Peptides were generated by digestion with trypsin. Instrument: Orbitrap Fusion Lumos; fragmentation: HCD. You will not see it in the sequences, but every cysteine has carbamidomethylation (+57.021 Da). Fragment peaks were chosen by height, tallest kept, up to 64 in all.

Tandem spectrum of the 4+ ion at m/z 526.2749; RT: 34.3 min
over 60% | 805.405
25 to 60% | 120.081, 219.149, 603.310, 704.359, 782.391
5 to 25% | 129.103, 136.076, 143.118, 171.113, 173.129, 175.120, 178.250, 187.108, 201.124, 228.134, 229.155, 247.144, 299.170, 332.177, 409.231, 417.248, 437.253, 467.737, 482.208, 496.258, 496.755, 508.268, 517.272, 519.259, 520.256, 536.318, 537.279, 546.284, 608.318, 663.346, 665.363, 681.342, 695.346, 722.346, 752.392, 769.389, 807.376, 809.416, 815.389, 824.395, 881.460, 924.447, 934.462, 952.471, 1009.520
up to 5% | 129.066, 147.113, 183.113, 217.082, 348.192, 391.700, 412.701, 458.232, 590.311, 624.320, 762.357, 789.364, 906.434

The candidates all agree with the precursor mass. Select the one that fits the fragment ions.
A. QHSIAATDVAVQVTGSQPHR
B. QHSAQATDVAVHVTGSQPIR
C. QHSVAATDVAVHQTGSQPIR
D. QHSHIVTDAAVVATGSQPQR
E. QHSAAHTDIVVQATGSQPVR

The answer is A.

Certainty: 99%
Matched peaks: y7 782.391, b8 824.395, y3 409.231, y1 175.120, y6 681.342, y8 881.460, y9-NH3++ 496.755, internal AVQ 299.170, b5 537.279, b8-NH3 807.376, y9-H2O++ 496.258, b5-NH3 520.256, b6 608.318, y9 1009.520, y16+++ 546.284, y7++ 391.700, y5 624.320, b8++ 412.701, y11++ 590.311, b9-NH3 906.434
Probable co-eluting peptide: VFTTGEIER [z=2] - b2 247.144, b3 348.192, y3 417.248, y5 603.310, y6 704.359, y7 805.405, y8 952.471